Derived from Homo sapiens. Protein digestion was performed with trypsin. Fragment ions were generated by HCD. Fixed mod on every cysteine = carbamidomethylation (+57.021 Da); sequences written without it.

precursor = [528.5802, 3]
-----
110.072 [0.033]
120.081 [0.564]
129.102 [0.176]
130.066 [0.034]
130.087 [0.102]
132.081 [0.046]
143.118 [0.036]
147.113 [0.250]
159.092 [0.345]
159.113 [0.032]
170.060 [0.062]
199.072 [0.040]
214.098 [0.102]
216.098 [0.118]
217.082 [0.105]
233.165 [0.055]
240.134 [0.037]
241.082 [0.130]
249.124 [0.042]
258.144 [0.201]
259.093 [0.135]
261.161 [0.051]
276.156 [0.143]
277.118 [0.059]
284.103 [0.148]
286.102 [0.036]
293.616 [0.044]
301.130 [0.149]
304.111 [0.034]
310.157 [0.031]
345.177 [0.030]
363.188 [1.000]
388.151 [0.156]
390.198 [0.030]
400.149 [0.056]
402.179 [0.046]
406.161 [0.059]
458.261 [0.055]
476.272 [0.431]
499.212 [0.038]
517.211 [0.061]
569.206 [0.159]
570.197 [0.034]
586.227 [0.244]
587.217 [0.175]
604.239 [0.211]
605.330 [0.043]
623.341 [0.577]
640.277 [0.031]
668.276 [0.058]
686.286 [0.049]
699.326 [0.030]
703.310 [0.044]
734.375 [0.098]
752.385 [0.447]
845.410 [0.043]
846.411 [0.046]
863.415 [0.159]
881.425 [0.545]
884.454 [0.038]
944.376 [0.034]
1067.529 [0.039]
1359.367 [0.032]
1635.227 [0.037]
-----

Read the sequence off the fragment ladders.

Precursor m/z = 528.5802, charge = 3+, neutral mass = 1582.719 Da.

y series, read from the C-terminus, starting from water plus a proton (19.018):
y1 147.113: +128.095 = K
y2 276.156: +129.043 = E
y3 363.188: +87.032 = S
y4 476.272: +113.084 = L/I
y5 623.341: +147.069 = F
y6 752.385: +129.044 = E
y7 881.425: +129.040 = E
y9 1067.529: +186.104 = possibly S + V (order not shown)
Gap between the last y ion and the whole peptide (MH+): 516.20 = an open gap

The b-ion series, read from the N-terminus, with a start of 1.007 (one proton):
b2 301.130: +300.123 = possibly H + Y, or N + W (order not shown)
b3 402.179: +101.049 = T
b4 517.211: +115.032 = D
b5 604.239: +87.028 = S
b6 703.310: +99.071 = V

Together the steps give [300.123 Da]TDSVEEFLSEK, with each open stretch written as its mass. Read L as L or I.

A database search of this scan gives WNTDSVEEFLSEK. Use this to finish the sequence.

WN accounts for the 300.123 gap (calc. 300.122).
Peptide mass: 1582.715 Da (calculated).

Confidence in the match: near certain
Ions assigned: 120.081: imm(F), 129.102: y1-H2O, 130.087: y1-NH3, 147.113: y1, 159.092: imm(W), 199.072: TD-H2O internal, 216.098: NT internal, 217.082: TD internal, 233.165: FL-CO internal, 241.082: EE-H2O internal, 249.124: EF-CO internal, 258.144: y2-H2O, 259.093: EE internal, 261.161: FL internal, 276.156: y2, 277.118: EF internal, 284.103: b2-NH3, 301.130: b2, 345.177: y3-H2O, 363.188: y3, 388.151: EEF-H2O internal, 402.179: b3, 406.161: EEF internal, 458.261: y4-H2O, 476.272: y4, 517.211: b4, 586.227: b5-H2O, 587.217: b5-NH3, 604.239: b5, 605.330: y5-H2O, 623.341: y5, 686.286: b6-NH3, 699.326: y12²⁺, 703.310: b6, 734.375: y6-H2O, 752.385: y6, 863.415: y7-H2O, 881.425: y7, 1067.529: y9